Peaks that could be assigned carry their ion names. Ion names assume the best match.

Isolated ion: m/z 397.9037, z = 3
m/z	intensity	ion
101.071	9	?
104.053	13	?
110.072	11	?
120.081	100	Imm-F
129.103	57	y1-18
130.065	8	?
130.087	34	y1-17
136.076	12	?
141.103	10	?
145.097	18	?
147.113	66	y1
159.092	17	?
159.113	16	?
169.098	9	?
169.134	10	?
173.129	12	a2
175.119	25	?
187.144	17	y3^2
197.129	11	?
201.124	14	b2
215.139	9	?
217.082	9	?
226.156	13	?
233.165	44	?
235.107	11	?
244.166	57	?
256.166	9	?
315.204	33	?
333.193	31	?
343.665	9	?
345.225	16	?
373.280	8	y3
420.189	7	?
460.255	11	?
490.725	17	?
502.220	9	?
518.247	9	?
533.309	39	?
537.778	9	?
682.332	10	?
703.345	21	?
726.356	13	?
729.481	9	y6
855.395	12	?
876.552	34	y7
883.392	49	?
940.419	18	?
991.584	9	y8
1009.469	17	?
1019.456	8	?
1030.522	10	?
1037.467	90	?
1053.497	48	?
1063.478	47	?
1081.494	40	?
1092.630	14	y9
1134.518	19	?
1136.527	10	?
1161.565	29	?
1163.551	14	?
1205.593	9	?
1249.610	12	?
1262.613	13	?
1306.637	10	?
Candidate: VTDFDKILIK, almost certain, 99%
Modifications: none
Chemical formula: C56H94N12O16
Theoretical neutral mass: 1190.6911 Da
Error: -1.5 ppm
Bonds covered: 6 of 9
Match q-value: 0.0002
Protein match: Translation initiation factor, putative (Tb05.27M3.120, Q57Z81)
Residues: 241-250
Neutral mass: 1190.689 Da

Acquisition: The sample derives from Trypanosoma brucei. Experimental condition: material: cells; time: bloodstream form. Proteolytic enzyme: trypsin. Instrument = Q Exactive. The software merged each recognised isotope cluster into one peak at charge 1.